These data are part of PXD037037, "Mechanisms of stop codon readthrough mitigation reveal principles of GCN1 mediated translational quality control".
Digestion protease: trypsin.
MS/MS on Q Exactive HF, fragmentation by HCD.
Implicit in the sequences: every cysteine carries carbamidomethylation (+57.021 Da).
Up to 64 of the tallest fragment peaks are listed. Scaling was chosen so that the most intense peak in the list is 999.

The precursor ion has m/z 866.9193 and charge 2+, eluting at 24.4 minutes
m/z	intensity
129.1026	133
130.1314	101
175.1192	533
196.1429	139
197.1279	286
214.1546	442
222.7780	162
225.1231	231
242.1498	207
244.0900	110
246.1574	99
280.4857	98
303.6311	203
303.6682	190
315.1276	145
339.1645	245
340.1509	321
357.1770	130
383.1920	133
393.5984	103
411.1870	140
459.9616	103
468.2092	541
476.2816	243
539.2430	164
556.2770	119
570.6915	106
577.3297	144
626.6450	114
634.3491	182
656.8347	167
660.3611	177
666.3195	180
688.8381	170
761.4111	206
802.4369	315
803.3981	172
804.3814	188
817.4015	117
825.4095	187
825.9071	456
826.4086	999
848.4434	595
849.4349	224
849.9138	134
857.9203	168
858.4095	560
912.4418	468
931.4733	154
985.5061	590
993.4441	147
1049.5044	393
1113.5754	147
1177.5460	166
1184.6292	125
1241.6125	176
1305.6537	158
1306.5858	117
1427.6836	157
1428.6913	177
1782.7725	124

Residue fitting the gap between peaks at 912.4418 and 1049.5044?
The two peaks differ by 137.0626; this matches histidine (H), residue mass 137.0589.

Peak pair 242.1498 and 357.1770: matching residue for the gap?
The match is aspartate (D): gap 115.0272, residue mass 115.0269.

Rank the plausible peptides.
QLDAGAQHSTM[Oxidation]TSTLR (99%)

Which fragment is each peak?
y(8)-64 848.44
y(9)-64 985.51
precursor-17^2 858.41
b(5)-17 468.21
y(1) 175.12
y(8) 912.44
a(2) 214.15
y(9) 1049.50
b(3)-17 340.15
b(3)-18 339.16
y(4) 476.28
b(2)-17 225.12
b(2) 242.15
y(7)-64 761.41
y(7) 825.41
b(7)-18 666.32
y(14)-64+i 1428.69
y(13)^2 688.84
precursor-18^2 857.92
y(13)-64^2 656.83
b(6)-17 539.24
y(14)-64 1427.68
int. DAGA 315.13
y(5) 577.33
b(4)-17 411.19
b(3) 357.18
b(6) 556.28

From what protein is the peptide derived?
Coiled-coil domain-containing protein 138 (CCDC138, Q96M89, Homo sapiens), residues 435 to 450.

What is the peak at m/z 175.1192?
For m/z 175.1192, the assignment is y(1): the last residue (R), charge 1+.

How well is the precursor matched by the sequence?
We calculate m/z 866.9178, so the error is +1.8 ppm.

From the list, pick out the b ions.
b2, b3 and b6.